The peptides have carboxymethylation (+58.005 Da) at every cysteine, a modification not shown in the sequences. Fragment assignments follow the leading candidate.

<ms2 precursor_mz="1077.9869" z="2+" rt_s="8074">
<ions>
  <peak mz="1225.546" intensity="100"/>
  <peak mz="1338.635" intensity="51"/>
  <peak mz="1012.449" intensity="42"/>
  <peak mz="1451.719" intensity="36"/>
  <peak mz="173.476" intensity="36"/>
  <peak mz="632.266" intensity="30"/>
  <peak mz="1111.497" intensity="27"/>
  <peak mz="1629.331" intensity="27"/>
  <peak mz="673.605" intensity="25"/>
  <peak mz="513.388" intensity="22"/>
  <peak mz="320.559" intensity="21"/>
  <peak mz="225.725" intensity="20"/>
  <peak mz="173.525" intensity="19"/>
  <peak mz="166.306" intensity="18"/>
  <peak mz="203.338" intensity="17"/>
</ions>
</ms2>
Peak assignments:
- 1012.449: y8
- 1111.497: y9
- 1225.546: y10
- 1338.635: y11
- 1451.719: y12
Proposed sequence: GQCDLELINVCNENSLFK 90%
Monoisotopic mass: 2153.9609 Da | Error: -0.8 ppm | Bonds covered: 5 of 17 | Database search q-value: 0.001 | Observed mass: 2153.959 Da | Order taken from the database: G1-E6, C11-K18

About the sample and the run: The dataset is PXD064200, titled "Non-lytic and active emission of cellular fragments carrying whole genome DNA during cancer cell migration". Sample organism: Mus musculus. Protein cleavage by trypsin. What were the spectra measured on? Orbitrap Fusion.